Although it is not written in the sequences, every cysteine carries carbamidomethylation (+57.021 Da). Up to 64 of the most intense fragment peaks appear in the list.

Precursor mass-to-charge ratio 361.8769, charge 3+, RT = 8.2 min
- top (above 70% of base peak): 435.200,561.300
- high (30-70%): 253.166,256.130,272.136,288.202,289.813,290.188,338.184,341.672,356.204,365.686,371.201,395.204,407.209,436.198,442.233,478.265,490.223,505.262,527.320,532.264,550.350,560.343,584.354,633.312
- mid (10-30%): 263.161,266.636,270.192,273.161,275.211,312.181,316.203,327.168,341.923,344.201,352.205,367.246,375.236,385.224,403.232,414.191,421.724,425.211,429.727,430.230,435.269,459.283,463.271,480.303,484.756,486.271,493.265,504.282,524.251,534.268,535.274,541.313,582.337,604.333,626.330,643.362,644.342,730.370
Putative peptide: KLTHVTQEK (firm)
Monoisotopic mass: 1082.6084 Da
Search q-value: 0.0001
Fragment matches: [(505.26, "y4"), (604.33, "y5"), (371.20, "y6^2+"), (421.72, "y7^2+"), (478.27, "y8^2+"), (480.30, "b4"), (290.19, "b5^2+"), (463.27, "b4-17"), (356.20, "precursor-17^3+")]
Probable second peptide in the scan: DVHPTHYGR/3 at m/z 361.18, with y3 395.20, y4 532.26, y5 633.31, y6 730.37

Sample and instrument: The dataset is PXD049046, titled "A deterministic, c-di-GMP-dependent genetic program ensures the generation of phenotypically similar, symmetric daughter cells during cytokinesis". Sample: Myxococcus xanthus. The sample: material: cells; treatment: biotin 100 µM and cephalexin 35 µg/ml; time: 4 h; medium: 1% CTT liquid medium; extract: streptavidin enrichment of biotinylated proteins, on-bead tryptic digest. Proteolytic enzyme: trypsin. The instrument was Orbitrap Exploris 480, and the fragmentation method was HCD.